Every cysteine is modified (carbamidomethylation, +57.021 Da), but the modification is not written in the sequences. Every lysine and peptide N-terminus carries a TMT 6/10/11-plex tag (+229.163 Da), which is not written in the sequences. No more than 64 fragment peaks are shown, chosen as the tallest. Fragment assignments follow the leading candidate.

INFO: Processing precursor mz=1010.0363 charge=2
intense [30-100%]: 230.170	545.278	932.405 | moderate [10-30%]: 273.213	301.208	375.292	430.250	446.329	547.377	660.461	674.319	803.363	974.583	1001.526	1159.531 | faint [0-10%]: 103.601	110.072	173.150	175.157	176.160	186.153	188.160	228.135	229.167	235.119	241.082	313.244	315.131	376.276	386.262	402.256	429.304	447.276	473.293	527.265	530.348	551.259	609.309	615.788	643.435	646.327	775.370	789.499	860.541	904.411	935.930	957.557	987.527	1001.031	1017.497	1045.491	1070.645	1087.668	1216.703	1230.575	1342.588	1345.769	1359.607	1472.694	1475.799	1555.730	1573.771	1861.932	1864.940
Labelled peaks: nothing assigned
First choice: unknown
Observed mass: 2018.058 Da

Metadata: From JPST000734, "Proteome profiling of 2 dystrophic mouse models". The analysed material came from Mus musculus. Experimental condition: strain: C57BL/6 background; material: tibialis anterior muscle; health: mixed: healthy and Duchenne muscular dystrophy models; multiplexed genotypes: wild type, mdx, mdx52 (3 mice each); fraction: IEF fraction 27. The enzyme used for digestion was trypsin. Instrument used: Q Exactive. Fragmentation used: HCD.